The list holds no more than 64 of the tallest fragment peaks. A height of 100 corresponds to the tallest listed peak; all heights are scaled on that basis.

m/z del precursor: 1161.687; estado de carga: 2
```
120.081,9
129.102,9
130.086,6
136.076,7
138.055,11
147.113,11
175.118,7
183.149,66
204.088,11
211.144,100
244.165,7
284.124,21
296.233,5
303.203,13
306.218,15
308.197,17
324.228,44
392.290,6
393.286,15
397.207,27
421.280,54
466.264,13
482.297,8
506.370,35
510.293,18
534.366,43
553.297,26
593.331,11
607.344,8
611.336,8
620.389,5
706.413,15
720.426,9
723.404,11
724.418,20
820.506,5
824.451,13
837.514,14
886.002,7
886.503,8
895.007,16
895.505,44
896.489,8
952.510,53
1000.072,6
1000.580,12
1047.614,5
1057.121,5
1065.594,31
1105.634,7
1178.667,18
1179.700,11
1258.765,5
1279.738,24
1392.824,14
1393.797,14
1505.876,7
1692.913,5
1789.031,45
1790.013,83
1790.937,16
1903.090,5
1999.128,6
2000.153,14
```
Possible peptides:
  LPLPIPGELLTLIGATGISYGVK	confident
PTMs: none
Elemental formula: C110H184N24O30
Calculated monoisotopic mass: 2321.3610 Da
Cleavages seen: 13 of 22
Protein match: Solute carrier family 26 member 6 (Slc26a6, Q8CIW6)
Protein positions: 292-314
Order not shown by the fragments: L1-P2, P6-T11, G14-A15, G17-I18, G21-V22
Identified fragments:
m/z 147.113: y1
m/z 303.203: y3
m/z 466.264: y4
m/z 553.297: y5
m/z 723.404: y7
m/z 824.451: y8
m/z 952.510: y10
m/z 1065.594: y11
m/z 1178.667: y12
m/z 895.007: y18^2
m/z 1999.128: y20
m/z 1000.072: y20^2
m/z 211.144: b2
m/z 324.228: b3
m/z 421.280: b4
m/z 534.366: b5
m/z 129.102: y1-18
m/z 130.086: y1-17
m/z 886.002: y18-18^2
m/z 886.503: y18-17^2
m/z 1047.614: y21-18^2
m/z 306.218: b3-18
m/z 183.149: a2
m/z 296.233: a3
m/z 393.286: a4
m/z 506.370: a5
m/z 284.124: int(PGE)
m/z 308.197: int(PLP)
m/z 397.207: int(IPGE)
m/z 510.293: int(PGELL)
m/z 607.344: int(PIPGEL)
m/z 611.336: int(PGELLT)
m/z 136.076: immonium Y
m/z 1000.580: y20^2 M+1

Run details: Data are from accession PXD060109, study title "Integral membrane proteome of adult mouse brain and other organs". The sample comes from Mus musculus. Sample details: genotype: wild type; material: intestine; extract: integral membrane fraction (carbonate-extracted); time: adult. Proteolytic enzyme: trypsin.